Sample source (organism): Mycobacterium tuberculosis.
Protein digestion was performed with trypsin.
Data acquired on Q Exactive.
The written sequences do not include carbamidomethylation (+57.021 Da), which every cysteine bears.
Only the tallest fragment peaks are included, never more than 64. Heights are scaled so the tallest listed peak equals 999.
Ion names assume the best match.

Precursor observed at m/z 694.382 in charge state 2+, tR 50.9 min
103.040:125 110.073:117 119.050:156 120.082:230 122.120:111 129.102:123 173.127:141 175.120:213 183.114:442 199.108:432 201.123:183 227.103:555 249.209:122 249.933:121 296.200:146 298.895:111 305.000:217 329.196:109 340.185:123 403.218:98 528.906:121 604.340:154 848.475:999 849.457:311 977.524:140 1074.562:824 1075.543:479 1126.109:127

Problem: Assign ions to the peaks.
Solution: {"175.120": "y1 +R", "604.340": "y5", "848.475": "y7 +PF", "977.524": "y8 +E", "1074.562": "y9 +P", "201.123": "b2 +VT", "183.114": "b2-H2O", "296.200": "b3-H2O", "173.127": "a2", "199.108": "internal-PE-CO", "227.103": "internal-PE", "120.082": "F immonium"}

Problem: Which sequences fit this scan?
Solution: VTLPEPFTTVQR
Reliability: near certain, 99%

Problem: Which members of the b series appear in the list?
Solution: b2.

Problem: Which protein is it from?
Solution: Uncharacterized methyltransferase Rv3342 (Rv3342, P9WK01), residues 163 to 174.